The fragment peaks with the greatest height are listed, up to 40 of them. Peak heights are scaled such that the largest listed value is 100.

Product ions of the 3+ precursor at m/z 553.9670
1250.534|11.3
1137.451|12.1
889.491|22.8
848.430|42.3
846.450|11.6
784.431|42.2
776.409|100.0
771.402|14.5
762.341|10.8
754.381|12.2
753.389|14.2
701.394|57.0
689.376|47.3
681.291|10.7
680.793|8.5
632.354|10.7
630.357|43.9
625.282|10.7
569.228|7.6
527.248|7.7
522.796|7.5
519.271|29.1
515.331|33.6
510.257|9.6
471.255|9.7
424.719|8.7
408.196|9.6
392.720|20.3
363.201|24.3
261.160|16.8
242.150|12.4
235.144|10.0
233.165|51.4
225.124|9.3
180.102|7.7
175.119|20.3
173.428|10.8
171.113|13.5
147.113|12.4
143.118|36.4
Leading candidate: QATKDAGVISGLNVMR - 90%
Elemental formula: C69H122N22O23S; Theoretical neutral mass: 1658.8774 Da; Precursor error: +1.1 ppm; Intensity explained: 33%; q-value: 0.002; Order not fixed by the main ion series: Q1-V8, N13-M15
Explained peaks: 776.409: y7, 689.376: y6, 519.271: y4, 889.491: y8, 175.119: y1, 771.402: b8, 753.389: b8-H2O, 754.381: b8-NH3, 632.354: y5, 527.248: b5-NH3

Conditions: Protease: trypsin. Spectra were acquired by HCD fragmentation; the instrument was Orbitrap Fusion.